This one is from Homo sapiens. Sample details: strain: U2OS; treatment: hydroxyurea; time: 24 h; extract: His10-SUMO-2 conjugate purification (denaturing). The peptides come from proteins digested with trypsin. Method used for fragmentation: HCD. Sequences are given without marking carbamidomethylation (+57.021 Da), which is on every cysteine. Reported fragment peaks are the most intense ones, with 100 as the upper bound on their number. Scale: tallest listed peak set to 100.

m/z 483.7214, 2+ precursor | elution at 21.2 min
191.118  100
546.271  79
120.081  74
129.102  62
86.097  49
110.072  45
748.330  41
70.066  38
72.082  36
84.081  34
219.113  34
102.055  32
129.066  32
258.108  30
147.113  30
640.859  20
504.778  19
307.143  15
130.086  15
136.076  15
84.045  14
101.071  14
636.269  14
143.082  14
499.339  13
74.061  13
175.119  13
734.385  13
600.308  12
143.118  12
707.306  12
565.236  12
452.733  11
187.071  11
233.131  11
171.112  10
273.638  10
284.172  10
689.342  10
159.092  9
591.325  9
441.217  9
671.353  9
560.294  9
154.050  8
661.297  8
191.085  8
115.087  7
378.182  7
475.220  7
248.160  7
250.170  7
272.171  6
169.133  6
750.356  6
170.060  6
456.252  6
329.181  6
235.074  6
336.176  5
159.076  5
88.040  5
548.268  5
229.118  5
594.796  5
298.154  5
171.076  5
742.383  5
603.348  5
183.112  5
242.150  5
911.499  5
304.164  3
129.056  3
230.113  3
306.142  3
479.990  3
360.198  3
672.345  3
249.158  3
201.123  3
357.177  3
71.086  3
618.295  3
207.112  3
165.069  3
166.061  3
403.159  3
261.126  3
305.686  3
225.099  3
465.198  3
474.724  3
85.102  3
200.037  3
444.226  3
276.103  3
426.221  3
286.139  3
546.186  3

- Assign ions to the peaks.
  imm. P (70.066) | imm. K-NH3 (84.081) | imm. D (88.040) | imm. F (120.081) | y1-H2O (129.102) | y1-NH3 (130.086) | y1 (147.113) | a2 (191.118) | b2 (219.113) | y5^2 (273.638) | b3 (306.142) | y2 (307.143) | y3 (378.182) | b4-H2O (403.159) | y5 (546.271) | y6 (661.297) | y7 (748.330)

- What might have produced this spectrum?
  AFSDPAACK, high, 99%

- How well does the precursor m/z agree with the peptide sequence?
  Error in ppm: +0.6 (calculated m/z 483.7211).

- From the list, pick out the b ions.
  b2 and b3.